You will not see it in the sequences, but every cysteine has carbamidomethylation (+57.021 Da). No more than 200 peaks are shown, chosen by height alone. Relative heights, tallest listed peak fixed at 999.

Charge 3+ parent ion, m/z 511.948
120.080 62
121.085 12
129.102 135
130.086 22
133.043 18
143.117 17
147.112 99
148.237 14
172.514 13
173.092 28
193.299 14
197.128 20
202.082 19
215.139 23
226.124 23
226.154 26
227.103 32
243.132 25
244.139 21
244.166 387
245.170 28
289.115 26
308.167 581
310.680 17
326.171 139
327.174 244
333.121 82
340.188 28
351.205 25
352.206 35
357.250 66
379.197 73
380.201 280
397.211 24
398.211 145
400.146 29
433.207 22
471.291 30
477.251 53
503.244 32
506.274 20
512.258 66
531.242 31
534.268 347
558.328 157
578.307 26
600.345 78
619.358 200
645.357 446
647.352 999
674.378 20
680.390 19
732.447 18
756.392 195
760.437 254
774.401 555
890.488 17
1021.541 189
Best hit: VAHPELIESSNLPK
Est. probability: 99%
Alternatives: -
Modifications: none; Chemical formula: C68H112N18O22; Theoretical neutral mass: 1532.8199 Da; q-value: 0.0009; From protein: alanine transaminase (LOC113498369, A0A7E5W0R8); Residues: 139-152; Protein's organism: Trichoplusia ni; Order not fixed by the main ion series: V1-E5
Interpreted peaks: 129.102 = y1-H2O+; 130.086 = y1-NH3+; 143.117 = a2+; 147.112 = y1+; 202.082 = int. SN; 215.139 = int. EL-CO; 226.154 = y2-H2O+; 227.103 = int. PE; 243.132 = int. EL; 244.166 = y2+; 245.170 = y2+ 13C; 289.115 = int. SSN; 340.188 = int. PEL; 357.250 = y3+; 471.291 = y4+; 506.274 = prec-NH3+++; 534.268 = b5+; 558.328 = y5+; 619.358 = a6+; 645.357 = y6+; 647.352 = b6+; 732.447 = a7+; 756.392 = y7-H2O+; 760.437 = b7+; 774.401 = y7+

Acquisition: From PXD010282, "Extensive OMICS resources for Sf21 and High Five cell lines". Species listed for the study: Spodoptera frugiperda and Trichoplusia ni. Sample details: strain: High Five; material: cells; extract: tryptic peptides, high pH reversed-phase prefractionated; method: MaxQuant Andromeda peak list, HCD FTMS. The proteins had been digested by trypsin. Peaks come from MaxQuant's processed lists, in which most multiply charged fragments are given as 1+.